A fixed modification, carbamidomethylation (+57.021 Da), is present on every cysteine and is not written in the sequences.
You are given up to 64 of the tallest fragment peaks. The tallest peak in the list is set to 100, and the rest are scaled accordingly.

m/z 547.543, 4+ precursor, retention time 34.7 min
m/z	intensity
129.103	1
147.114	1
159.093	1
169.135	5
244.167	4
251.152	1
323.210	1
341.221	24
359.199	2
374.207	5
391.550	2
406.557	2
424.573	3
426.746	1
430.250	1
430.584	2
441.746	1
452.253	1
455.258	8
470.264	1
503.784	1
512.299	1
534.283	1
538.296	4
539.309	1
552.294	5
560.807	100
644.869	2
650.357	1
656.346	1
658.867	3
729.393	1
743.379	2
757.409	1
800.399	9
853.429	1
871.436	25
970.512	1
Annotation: y1 (147.11); y2 (244.17); y3 (341.22); y4 (470.26); y5 (656.35); y6 (743.38); y7 (800.40); y8 (871.44); y9 (970.51); y10++ (534.28); b7++ (426.75); b8++ (455.26); b9++ (503.78); b10++ (560.81); b10+++ (374.21); b11+++ (406.56); b12++ (658.87); y1-H2O (129.10); y3-H2O (323.21); y4-H2O (452.25); y8-H2O (853.43); b10-NH3++ (552.29); b12-NH3++ (650.36); b15-H2O++ (757.41); imm. W (159.09)
Top candidate: KRRPQGEGPNPVAGSWEPPK
Estimated confidence: confident, 99%
Calculated mass: 2186.1345 Da | Explained intensity: 89% | Protein's organism: Homo sapiens

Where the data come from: The sample was prepared from Homo sapiens. MS/MS fragmentation: HCD.